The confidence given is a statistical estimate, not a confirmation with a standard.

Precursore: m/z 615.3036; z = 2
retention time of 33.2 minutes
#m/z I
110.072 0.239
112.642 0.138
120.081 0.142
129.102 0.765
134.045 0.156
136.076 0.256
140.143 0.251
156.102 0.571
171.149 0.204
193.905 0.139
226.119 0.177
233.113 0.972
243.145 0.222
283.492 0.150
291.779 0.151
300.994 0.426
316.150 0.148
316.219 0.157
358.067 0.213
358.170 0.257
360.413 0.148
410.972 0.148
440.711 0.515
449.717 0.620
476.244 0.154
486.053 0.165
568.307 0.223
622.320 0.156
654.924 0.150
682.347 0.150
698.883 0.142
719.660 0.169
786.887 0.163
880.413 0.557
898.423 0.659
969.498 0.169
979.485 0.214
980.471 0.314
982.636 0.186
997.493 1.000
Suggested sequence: NKDPLNDTVVD
Estimated confidence: high, 99%
Modified residues: none
Cleavages seen: 7 of 10
Precursor neutral mass: 1228.593 Da
Fragment ions:
| m/z | ion |
|---|---|
| 134.045 | y1 |
| 233.113 | y2 |
| 243.145 | b2 |
| 358.170 | b3 |
| 568.307 | b5 |
| 682.347 | b6 |
| 898.423 | b8 |
| 449.717 | b8^2 |
| 997.493 | b9 |
| 226.119 | b2-17 |
| 880.413 | b8-18 |
| 440.711 | b8-18^2 |
| 979.485 | b9-18 |
| 980.471 | b9-17 |
| 969.498 | a9 |
| 316.150 | DTV internal |

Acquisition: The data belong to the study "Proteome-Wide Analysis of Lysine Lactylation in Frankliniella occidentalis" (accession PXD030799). Sample species: Frankliniella sp. BIOUG14947-G11. Sample details: material: whole insect; extract: anti-lactyllysine immunoaffinity enrichment. Proteins were subjected to digestion with trypsin. Peptides were fragmented with HCD and the spectra were recorded on Q Exactive HF.